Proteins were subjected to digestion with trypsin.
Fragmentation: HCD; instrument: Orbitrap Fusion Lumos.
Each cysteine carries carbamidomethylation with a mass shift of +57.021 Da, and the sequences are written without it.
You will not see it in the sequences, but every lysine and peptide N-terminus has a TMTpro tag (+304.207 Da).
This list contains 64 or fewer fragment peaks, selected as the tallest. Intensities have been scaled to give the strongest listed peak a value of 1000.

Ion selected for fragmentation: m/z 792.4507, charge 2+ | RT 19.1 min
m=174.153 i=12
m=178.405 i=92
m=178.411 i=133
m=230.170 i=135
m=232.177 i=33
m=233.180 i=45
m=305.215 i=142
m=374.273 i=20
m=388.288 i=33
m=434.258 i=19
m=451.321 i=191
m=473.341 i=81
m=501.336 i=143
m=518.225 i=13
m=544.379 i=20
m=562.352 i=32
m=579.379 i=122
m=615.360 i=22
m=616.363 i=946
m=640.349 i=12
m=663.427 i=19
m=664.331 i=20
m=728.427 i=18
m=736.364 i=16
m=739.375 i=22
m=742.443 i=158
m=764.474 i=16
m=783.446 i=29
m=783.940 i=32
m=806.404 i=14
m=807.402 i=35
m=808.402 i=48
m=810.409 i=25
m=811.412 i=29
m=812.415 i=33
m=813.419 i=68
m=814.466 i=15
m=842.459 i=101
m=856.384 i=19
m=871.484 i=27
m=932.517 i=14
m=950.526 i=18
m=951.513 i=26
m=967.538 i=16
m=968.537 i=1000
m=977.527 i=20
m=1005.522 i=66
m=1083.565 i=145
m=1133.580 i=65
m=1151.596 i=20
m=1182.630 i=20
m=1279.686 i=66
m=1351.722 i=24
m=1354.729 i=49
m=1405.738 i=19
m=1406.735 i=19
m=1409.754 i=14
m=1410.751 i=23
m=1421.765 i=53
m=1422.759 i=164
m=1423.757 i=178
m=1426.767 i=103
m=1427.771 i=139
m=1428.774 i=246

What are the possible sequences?
PVDPEYQK (confidence 0.99)

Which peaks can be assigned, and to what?
451.321 is y1 +K | 579.379 is y2 +Q | 742.443 is y3 +Y | 871.484 is y4 +E | 968.537 is y5 +P | 1083.565 is y6 +D | 1182.630 is y7 +V | 501.336 is b2 +PV | 616.363 is b3 +D | 842.459 is b5 +PE | 1005.522 is b6 +Y | 1133.580 is b7 +Q | 562.352 is y2-17 | 950.526 is y5-18 | 951.513 is y5-17 | 374.273 is a1 | 473.341 is a2 | 814.466 is a5 | 977.527 is a6 | 783.446 is p-18(2+) | 783.940 is p-17(2+) | 518.225 is PEYQ internal | 305.215 is tag ion